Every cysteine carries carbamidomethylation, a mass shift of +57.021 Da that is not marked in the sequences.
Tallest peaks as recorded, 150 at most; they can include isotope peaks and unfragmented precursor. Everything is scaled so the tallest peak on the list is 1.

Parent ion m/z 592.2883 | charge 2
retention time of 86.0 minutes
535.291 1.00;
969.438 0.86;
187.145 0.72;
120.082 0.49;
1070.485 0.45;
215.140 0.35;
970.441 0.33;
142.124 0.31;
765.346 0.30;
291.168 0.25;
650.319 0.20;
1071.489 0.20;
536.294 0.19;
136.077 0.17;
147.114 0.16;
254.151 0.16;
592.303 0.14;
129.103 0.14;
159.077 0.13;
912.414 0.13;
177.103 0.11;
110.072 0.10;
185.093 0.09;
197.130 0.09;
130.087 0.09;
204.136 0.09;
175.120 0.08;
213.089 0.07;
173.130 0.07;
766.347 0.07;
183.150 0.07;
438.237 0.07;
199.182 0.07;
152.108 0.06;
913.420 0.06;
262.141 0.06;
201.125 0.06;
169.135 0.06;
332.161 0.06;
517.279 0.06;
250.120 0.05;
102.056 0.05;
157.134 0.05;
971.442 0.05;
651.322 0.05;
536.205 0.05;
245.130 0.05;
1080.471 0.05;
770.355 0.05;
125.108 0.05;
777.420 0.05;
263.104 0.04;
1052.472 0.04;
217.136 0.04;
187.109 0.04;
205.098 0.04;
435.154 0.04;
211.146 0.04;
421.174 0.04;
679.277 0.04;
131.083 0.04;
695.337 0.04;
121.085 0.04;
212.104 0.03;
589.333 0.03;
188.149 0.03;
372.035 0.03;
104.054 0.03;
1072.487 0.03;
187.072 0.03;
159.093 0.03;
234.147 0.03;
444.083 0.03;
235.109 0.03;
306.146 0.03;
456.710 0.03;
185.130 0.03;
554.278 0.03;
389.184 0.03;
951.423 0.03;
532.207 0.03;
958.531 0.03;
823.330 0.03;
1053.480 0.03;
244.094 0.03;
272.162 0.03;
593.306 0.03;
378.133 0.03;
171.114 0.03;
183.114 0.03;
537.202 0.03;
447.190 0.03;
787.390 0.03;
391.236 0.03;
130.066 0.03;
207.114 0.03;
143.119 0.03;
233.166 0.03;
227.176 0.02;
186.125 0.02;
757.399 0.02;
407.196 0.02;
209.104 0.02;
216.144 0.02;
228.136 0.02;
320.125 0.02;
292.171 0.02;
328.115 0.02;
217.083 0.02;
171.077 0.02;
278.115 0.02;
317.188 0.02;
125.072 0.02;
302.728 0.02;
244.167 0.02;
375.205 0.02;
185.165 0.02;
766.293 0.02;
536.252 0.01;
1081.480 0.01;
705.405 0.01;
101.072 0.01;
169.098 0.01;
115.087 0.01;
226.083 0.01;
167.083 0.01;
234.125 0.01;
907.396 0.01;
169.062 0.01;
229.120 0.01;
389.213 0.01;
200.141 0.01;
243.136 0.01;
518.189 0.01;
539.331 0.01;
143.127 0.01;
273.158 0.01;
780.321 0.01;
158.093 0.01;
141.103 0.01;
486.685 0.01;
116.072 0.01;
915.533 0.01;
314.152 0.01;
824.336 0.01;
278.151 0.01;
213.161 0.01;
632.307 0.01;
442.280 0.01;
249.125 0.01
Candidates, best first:
- ITGFDDPFSGK | 0.99
Precursor error: +5.4 ppm
Share of listed intensity explained: 72%
Backbone bonds with an ion: 10 of 10
Protein match: Desmoplakin (DSP, P15924)
Species: Homo sapiens
Order taken from the database: none
Peak annotations: 120.08 (imm(F)), 121.09 (imm(F) iso1), 129.10 (y1-H2O), 130.09 (y1-NH3), 131.08 (internal TG-CO), 147.11 (y1), 159.08 (internal TG), 177.10 (internal GF-CO), 185.09 (internal DP-CO), 186.13 (y2-H2O), 187.11 (y2-NH3), 187.15 (a2), 188.15 (a2 iso1), 197.13 (b2-H2O), 204.14 (y2), 205.10 (internal GF), 207.11 (internal FS-CO), 213.09 (internal DP), 215.14 (b2), 216.14 (b2 iso1), 217.14 (internal PF-CO), 235.11 (internal FS), 244.17 (a3), 245.13 (internal PF), 254.15 (b3-H2O), 263.10 (internal FD), 272.16 (b3), 273.16 (y3-H2O), 291.17 (y3), 292.17 (y3 iso1), 306.15 (internal TGF), 314.15 (internal PFS-H2O), 320.13 (internal GFD), 328.12 (internal DDP), 332.16 (internal PFS), 378.13 (internal FDD), 389.18 (internal PFSG), 421.17 (internal TGFD), 435.15 (internal GFDD), 438.24 (y4), 447.19 (internal DPFS), 456.71 (y8++), 517.28 (y5-H2O), 535.29 (y5), 536.29 (y5 iso1), 632.31 (y6-H2O), 650.32 (y6), 651.32 (y6 iso1), 765.35 (y7), 766.35 (y7 iso1), 912.41 (y8), 913.42 (y8 iso1), 951.42 (y9-H2O), 969.44 (y9), 970.44 (y9 iso1), 971.44 (y9 iso2), 1052.47 (y10-H2O), 1053.48 (y10-H2O iso1), 1070.49 (y10), 1071.49 (y10 iso1), 1072.49 (y10 iso2)

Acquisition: Origin (species): Homo sapiens. Sample details: material: saliva; clinical group: healthy; fraction: 5. Peptide fragmentation: HCD.